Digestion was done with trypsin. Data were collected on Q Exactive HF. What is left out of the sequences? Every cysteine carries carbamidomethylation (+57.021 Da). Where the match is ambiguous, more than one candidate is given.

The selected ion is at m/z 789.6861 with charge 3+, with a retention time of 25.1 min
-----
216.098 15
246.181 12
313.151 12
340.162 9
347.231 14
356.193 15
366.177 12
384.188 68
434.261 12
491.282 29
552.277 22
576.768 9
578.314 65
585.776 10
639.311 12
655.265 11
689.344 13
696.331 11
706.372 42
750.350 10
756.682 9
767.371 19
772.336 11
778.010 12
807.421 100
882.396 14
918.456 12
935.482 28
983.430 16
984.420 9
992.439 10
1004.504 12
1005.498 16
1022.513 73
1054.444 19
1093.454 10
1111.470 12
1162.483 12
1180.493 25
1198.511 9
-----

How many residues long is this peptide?
25 residues in total.

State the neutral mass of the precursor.
The m/z less the proton mass (1.00728), all multiplied by 3, is 2366.036 Da.

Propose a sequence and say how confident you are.
APNTPASGAN(+0.98)GDGSM(+15.99)SQTQSGSTVK (secure)

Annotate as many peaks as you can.
246.181 [y2], 347.231 [y3], 434.261 [y4], 491.282 [y5], 578.314 [y6], 706.372 [y7], 807.421 [y8], 935.482 [y9], 1022.513 [y10], 992.439 [y21²⁺], 384.188 [b4], 552.277 [b6], 639.311 [b7], 696.331 [b8], 767.371 [b9], 882.396 [b10], 1054.444 [b12], 1111.470 [b13], 689.344 [y7-NH3], 918.456 [y9-NH3], 1004.504 [y10-H2O], 576.768 [y11-NH3²⁺], 983.430 [y21-H2O²⁺], 366.177 [b4-H2O], 1093.454 [b13-H2O], 1180.493 [b14-H2O], 356.193 [a4], 216.098 [NT internal], 313.151 [PNT internal]

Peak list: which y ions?
y2, y3, y4, y5, y6, y7, y8, y9, y10 and y21.

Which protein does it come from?
Protease 1 (P15636, Achromobacter lyticus), residues 287 to 311.

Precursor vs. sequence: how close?
The computed m/z is 789.6837; the error is therefore +3.1 ppm.